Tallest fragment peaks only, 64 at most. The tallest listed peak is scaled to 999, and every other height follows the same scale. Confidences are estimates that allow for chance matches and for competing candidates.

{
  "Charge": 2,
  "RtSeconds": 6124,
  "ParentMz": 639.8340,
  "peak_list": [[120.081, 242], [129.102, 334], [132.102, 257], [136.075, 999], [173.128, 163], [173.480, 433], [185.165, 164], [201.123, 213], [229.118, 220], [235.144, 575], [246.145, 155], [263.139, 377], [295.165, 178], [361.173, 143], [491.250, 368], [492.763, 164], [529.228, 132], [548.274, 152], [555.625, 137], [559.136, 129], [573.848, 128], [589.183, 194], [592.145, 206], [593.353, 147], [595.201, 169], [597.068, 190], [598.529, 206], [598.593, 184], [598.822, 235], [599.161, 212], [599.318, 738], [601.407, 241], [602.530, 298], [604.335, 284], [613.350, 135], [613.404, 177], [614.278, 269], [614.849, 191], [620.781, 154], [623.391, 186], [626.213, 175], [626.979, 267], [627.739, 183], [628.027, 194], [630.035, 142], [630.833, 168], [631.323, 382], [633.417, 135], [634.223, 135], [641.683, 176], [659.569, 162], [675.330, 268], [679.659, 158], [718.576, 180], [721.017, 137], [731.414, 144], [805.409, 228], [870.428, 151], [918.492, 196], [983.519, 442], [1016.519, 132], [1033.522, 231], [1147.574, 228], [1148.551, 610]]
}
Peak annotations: 136.075 imm Y; 235.144 a2; 631.323 precursor-NH3^2; 263.139 b2; 491.250 b4; 604.335 b5; 675.330 y6; 132.102 y1; 1033.522 b9; 805.409 b7; 1147.574 b10; 229.118 y2-NH3; 918.492 b8; 630.833 precursor-H2O^2; 246.145 y2; 361.173 y3; 1016.519 y9
Proposed peptides:
1) YVLDINSIDNL	0.99
Mods: none
Molecular formula: C57H91N13O20
Precursor mass error: +2.4 ppm
Explained intensity: 34%
Bonds covered: 7 of 10
From protein: Interferon-induced protein 44-like (IFI44L, Q53G44)
Precursor neutral mass: 1277.653 Da

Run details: Derived from Homo sapiens. The peptides were analyzed without enzymatic digestion. The instrument in this experiment was Orbitrap Fusion; ions were fragmented by HCD.